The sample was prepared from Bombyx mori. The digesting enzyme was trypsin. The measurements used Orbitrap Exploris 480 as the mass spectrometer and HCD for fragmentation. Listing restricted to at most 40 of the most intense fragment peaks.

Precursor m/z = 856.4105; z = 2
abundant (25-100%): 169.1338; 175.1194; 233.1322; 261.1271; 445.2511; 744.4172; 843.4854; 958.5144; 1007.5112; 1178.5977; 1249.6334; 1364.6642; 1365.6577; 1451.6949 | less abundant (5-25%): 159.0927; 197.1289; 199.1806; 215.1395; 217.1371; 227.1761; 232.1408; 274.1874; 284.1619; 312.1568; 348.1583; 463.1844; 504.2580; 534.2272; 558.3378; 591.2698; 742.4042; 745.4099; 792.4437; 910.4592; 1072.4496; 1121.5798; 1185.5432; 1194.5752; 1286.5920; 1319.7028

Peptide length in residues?
Residue count: 15.

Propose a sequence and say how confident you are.
M[Oxidation]LSDAGYDVWLGNVR, probability 0.99

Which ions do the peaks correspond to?
233.1322 a2; 1178.5977 y10; 1451.6949 y13; 261.1271 b2; 744.4172 y6; 175.1194 y1; 843.4854 y7; 445.2511 y4; 958.5144 y8; 1249.6334 y11; 1365.6577 y12 M+1; 1364.6642 y12; 274.1874 y2; 197.1289 b2-64; 558.3378 y5; 1121.5798 y9; 348.1583 b3; 463.1844 b4; 284.1619 b3-64; 534.2272 b5; 159.0927 Imm-W

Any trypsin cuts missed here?
The peptide contains none.